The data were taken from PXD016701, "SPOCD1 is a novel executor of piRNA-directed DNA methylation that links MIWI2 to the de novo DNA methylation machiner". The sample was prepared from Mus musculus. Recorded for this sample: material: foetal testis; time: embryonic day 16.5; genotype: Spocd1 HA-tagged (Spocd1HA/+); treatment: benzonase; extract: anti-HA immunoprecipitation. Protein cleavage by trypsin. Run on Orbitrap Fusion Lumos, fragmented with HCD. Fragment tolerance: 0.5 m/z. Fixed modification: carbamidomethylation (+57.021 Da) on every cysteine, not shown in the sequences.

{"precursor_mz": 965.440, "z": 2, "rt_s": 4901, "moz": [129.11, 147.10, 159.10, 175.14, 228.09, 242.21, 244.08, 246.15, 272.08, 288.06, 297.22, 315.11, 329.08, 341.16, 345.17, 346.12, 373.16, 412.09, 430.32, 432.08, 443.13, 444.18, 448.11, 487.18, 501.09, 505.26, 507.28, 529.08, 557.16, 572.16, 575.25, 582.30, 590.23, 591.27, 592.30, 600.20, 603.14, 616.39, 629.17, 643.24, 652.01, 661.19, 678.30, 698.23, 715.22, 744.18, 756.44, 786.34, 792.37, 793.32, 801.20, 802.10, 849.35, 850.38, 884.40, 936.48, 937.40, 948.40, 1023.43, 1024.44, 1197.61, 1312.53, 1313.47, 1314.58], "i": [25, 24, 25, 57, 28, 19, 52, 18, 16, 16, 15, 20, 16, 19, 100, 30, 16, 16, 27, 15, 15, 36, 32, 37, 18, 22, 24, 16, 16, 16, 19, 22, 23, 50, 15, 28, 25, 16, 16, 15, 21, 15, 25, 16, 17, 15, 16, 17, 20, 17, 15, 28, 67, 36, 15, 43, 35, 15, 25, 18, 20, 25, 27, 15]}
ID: TGSSDGLDSSSSGNSFVGLR (very strong, 99%)
Monoisotopic mass: 1928.8712 Da | Matched intensity: 51% | Termini: one end was not made by the enzyme | Order not fixed by the main ion series: T1-G2, S4-D5
Peak annotations: 345.17 y3, 849.35 y8, 175.14 y1, 591.27 y5, 936.48 y9, 487.18 b6-H2O, 850.38 y8+i, 444.18 y4, 448.11 b5, 228.09 b3-H2O, 600.20 b7-H2O, 159.10 b2, 1023.43 y10, 1312.53 y13, 678.30 y6, 590.23 a7, 505.26 b6, 792.37 y7, 1197.61 y12, 315.11 b4-H2O, 1024.44 y10+i, 246.15 b3, 715.22 b8-H2O, 288.06 y2, 592.30 y5+i